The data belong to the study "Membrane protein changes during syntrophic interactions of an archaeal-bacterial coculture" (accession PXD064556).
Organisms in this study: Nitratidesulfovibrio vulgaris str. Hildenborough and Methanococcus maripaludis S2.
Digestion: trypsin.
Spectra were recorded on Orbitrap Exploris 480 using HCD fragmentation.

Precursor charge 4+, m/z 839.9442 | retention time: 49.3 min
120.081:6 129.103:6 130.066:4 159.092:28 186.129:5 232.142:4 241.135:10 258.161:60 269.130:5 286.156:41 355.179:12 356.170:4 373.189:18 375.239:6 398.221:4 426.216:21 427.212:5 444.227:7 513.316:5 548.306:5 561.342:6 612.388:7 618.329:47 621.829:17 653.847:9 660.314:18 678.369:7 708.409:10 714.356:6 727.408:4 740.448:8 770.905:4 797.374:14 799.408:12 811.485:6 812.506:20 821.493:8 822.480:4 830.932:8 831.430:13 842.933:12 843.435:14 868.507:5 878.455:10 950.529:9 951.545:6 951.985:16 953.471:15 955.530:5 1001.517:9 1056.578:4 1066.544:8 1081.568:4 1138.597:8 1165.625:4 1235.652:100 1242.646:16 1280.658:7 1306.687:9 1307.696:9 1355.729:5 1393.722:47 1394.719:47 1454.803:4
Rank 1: RGLSVVQAGSTGEIVFASGLFDVLGVHPMAEGR
Reliability: 99%
Molecular formula: C148H238N42O45S
Bonds covered: 22 of 32
Protein: Anaerobic glycerol-3-phosphate dehydrogenase, B subunit, putative (DVU_1939, Q72AQ3)
Position in protein: 29-61
Neutral mass: 3355.748 Da
What each peak is: 120.081: imm. F | 232.142: y2 | 513.316: b5 | 548.306: b12-H2O²⁺ | 612.388: b6 | 621.829: b13²⁺ | 660.314: y6 | 678.369: b14²⁺ | 714.356: y13²⁺ | 740.448: b7 | 770.905: y14²⁺ | 797.374: y7 | 799.408: y15²⁺ | 811.485: b8 | 842.933: y16²⁺ | 843.435: y16²⁺ 13C | 868.507: b9 | 878.455: y17²⁺ | 951.985: y18²⁺ | 953.471: y9 | 955.530: b10 | 1001.517: y19²⁺ | 1056.578: b11 | 1066.544: y10 | 1165.625: y11 | 1242.646: b13 | 1280.658: y12 | 1355.729: b14 | 1454.803: b15